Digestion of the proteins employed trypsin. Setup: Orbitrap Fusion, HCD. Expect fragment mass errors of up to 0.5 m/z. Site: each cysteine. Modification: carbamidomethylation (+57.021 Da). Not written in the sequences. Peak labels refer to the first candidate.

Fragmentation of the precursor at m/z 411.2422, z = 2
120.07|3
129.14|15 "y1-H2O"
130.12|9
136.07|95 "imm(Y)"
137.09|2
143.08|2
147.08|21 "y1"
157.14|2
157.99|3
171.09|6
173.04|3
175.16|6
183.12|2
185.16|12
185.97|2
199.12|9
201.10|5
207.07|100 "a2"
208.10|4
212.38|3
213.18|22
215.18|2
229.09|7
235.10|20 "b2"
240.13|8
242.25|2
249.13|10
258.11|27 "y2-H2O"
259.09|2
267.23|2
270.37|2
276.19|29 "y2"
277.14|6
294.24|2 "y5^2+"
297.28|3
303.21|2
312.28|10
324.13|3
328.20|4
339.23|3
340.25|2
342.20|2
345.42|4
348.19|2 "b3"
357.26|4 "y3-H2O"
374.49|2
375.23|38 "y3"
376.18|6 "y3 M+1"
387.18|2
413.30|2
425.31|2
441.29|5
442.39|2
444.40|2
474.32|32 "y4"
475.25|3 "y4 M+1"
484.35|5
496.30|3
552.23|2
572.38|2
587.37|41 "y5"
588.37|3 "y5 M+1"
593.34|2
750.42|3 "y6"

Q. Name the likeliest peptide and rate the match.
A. AYIVVEK, 99%